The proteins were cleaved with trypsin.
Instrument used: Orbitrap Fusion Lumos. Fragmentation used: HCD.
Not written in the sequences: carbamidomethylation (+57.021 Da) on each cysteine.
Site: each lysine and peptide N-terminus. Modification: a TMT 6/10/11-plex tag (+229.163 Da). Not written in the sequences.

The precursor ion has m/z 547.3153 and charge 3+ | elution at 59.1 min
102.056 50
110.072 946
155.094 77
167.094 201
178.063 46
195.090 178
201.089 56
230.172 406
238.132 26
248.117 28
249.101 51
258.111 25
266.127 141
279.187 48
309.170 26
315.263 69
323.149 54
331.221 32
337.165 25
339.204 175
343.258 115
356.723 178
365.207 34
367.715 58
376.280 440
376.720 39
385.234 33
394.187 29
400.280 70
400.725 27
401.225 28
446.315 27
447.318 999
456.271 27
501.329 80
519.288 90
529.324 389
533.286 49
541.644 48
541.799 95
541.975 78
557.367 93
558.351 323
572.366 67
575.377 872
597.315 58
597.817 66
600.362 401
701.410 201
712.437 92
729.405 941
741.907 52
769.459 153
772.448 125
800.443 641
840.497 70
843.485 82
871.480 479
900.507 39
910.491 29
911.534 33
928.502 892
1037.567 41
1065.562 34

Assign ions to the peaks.
376.280 y1, 447.318 y2, 575.377 y3, 712.437 y4, 356.723 y4 2+, 769.459 y5, 385.234 y5 2+, 840.497 y6, 911.534 y7, 456.271 y7 2+, 343.258 b1, 400.280 b2, 529.324 b3, 600.362 b4, 729.405 b5, 800.443 b6, 871.480 b7, 928.502 b8, 1065.562 b9, 533.286 b9 2+, 597.315 b10 2+, 557.367 y3-H2O, 558.351 y3-NH3, 376.720 y5-NH3 2+, 910.491 b8-H2O, 315.263 a1, 501.329 a3, 572.366 a4, 701.410 a5, 772.448 a6, 843.485 a7, 900.507 a8, 1037.567 a9, 541.644 precursor-NH3 3+, 167.094 int(GH-CO), 195.090 int(GH), 201.089 int(EA), 238.132 int(HQ-CO), 258.111 int(GEA), 266.127 int(HQ), 323.149 int(GHQ), 337.165 int(HQA), 394.187 int(AGHQ), 102.056 Imm-E, 110.072 Imm-H, 230.172 intact tag, 541.975 precursor-NH3 3+ 13C, 597.817 b10 2+ 13C

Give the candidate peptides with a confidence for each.
LGEAEAAGHQAK - 0.99

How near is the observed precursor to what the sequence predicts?
The deviation from the calculated m/z of 547.3104 is +8.9 ppm.